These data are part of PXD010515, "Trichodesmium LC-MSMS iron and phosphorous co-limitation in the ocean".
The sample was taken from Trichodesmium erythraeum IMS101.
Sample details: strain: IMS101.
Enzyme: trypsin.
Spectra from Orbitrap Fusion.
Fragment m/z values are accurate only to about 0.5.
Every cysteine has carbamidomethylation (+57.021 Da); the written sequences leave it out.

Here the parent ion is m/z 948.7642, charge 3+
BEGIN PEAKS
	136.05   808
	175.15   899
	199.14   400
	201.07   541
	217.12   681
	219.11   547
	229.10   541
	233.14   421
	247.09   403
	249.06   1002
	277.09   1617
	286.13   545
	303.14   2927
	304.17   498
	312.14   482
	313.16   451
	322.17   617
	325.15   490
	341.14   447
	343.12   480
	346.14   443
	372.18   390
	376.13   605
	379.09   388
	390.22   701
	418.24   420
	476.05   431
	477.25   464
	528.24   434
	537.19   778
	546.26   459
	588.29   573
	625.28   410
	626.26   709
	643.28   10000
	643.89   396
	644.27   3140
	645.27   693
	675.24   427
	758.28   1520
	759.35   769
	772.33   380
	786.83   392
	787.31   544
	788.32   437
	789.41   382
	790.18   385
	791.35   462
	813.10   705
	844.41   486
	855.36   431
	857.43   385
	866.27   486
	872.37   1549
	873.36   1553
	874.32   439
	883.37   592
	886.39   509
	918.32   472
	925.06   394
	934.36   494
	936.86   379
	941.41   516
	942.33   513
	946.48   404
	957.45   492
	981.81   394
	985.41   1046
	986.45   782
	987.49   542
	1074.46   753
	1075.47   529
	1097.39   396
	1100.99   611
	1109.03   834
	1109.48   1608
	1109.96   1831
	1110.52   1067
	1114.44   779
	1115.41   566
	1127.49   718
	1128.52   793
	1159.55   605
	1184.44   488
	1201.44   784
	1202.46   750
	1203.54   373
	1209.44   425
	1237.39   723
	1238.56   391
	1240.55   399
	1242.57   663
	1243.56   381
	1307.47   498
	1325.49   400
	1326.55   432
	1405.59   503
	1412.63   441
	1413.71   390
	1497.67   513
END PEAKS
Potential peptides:
- FELFIHGTEYSN[Deamidated]GFSELNDPQDQR	30%
Observed mass: 2843.271 Da
What each peak is: 136.05 -> imm(Y); 175.15 -> y1; 249.06 -> a2; 277.09 -> b2; 286.13 -> y2-17; 303.14 -> y2; 372.18 -> b3-18; 390.22 -> b3; 418.24 -> y3; 528.24 -> y4-18; 537.19 -> b4; 546.26 -> y4; 625.28 -> y5-18; 626.26 -> y5-17; 643.28 -> y5; 758.28 -> y6; 787.31 -> b6; 844.41 -> b7; 872.37 -> y7; 985.41 -> y8; 986.45 -> y8 13C; 1074.46 -> b9; 1075.47 -> b9 13C; 1114.44 -> y9; 1115.41 -> y9 13C; 1184.44 -> y10-17; 1201.44 -> y10; 1202.46 -> y10 13C; 1405.59 -> y12